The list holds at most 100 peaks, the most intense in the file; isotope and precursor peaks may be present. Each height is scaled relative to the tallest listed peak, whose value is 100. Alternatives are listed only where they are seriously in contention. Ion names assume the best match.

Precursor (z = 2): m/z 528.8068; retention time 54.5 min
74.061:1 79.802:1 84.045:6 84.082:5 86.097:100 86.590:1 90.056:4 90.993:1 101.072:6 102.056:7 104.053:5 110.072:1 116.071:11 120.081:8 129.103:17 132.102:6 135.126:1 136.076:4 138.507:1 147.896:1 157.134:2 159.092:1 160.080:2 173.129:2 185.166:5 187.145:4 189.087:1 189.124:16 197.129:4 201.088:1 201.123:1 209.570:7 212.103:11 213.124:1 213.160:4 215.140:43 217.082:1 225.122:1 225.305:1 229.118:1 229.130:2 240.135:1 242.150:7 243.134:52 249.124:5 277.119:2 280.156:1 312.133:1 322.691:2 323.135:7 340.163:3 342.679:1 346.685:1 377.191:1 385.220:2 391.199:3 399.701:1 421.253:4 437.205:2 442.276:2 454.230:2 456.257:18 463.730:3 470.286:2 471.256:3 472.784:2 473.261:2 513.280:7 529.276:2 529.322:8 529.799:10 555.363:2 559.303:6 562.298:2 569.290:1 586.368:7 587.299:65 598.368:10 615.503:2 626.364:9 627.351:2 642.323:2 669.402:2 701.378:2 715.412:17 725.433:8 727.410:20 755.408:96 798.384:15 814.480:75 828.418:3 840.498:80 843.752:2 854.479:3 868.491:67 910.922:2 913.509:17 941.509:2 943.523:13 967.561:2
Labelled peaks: [(90.056, "y1 +A"), (189.124, "y2 +V"), (586.368, "y5 +RQI"), (715.412, "y6 +E"), (814.480, "y7 +V"), (943.523, "y8 +E"), (243.134, "b2 +LE"), (627.351, "b5 +VER"), (755.408, "b6 +Q"), (868.491, "b7 +I"), (967.561, "b8 +V"), (225.122, "b2-H2O"), (215.140, "a2"), (727.410, "a6"), (840.498, "a7"), (185.166, "internal IV-CO"), (201.123, "internal EV-CO"), (213.160, "internal IV"), (229.118, "internal EV"), (242.150, "internal QI"), (385.220, "internal VER"), (513.280, "internal VERQ"), (84.045, "E-H2O immonium"), (86.097, "L/I immonium"), (101.072, "Q immonium"), (102.056, "E immonium")]
Best match: LEVERQIVA - 99%
Molecular formula: C46H81N13O15; Precursor mass error: +1.5 ppm; Matched intensity: 65%; Backbone bonds with an ion: 8 of 8; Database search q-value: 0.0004; Organism: Homo sapiens

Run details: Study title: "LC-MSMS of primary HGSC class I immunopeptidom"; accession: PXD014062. Organism: Homo sapiens. Experimental condition: material: ovarian tumor tissue; clinical group: high-grade serous ovarian carcinoma; extract: MHC class I immunoprecipitated peptides (W6/32). Peptides analyzed as is, no protease digest. Measurements were performed with Q Exactive HF as the instrument.